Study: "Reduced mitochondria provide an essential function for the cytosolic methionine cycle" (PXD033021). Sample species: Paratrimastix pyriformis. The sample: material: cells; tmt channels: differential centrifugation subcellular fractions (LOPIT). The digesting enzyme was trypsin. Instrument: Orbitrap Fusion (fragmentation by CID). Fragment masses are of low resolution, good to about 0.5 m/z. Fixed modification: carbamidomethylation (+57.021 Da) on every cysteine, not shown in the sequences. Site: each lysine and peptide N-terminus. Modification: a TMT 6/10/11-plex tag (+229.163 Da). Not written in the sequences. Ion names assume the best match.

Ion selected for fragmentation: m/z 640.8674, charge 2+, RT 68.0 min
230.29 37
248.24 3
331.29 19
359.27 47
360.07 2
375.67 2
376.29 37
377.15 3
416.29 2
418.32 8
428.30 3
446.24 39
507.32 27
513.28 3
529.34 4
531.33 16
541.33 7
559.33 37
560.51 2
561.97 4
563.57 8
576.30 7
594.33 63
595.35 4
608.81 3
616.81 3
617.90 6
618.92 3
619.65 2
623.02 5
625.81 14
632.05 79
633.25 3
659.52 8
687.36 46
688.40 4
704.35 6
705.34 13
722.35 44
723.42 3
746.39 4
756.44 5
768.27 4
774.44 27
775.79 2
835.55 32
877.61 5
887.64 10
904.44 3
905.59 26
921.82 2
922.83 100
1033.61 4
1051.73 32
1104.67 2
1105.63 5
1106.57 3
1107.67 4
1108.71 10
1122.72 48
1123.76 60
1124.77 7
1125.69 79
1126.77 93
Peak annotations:
| m/z | ion |
|---|---|
| 376.29 | y1+ +K |
| 507.32 | y2+ +M |
| 594.33 | y3+ +S |
| 722.35 | y4+ +Q |
| 835.55 | y5+ +L |
| 359.27 | b1+ +E |
| 446.24 | b2+ +S |
| 559.33 | b3+ +L |
| 687.36 | b4+ +Q |
| 774.44 | b5+ +S |
| 576.30 | y3-H2O+ |
| 704.35 | y4-H2O+ |
| 705.34 | y4-NH3+ |
| 904.44 | y6-H2O+ |
| 428.30 | b2-H2O+ |
| 541.33 | b3-H2O+ |
| 756.44 | b5-H2O+ |
| 331.29 | a1+ |
| 531.33 | a3+ |
| 746.39 | a5+ |
| 418.32 | a2+ or y5++ |
| 905.59 | b6+ or y6-NH3+ |
| 632.05 | parent-H2O++ |
| 377.15 | y1+ 13C |
| 560.51 | b3+ 13C |
| 595.35 | y3+ 13C |
| 688.40 | b4+ 13C |
| 723.42 | y4+ 13C |
Candidates:
1. ESLQSMK	0.99
PTMs: only the fixed ones | Chemical formula: C49[13C]8H99N11[15N]2O17S | Calculated monoisotopic mass: 1279.7212 Da | Precursor error: -0.7 ppm | Explained intensity: 51% | Bonds covered: 6 of 6 | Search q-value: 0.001 | Source protein: Alpha/beta-glucosidase agdc (PAPYR_7797, A0ABQ8UG69) | Stretches of unproven order: none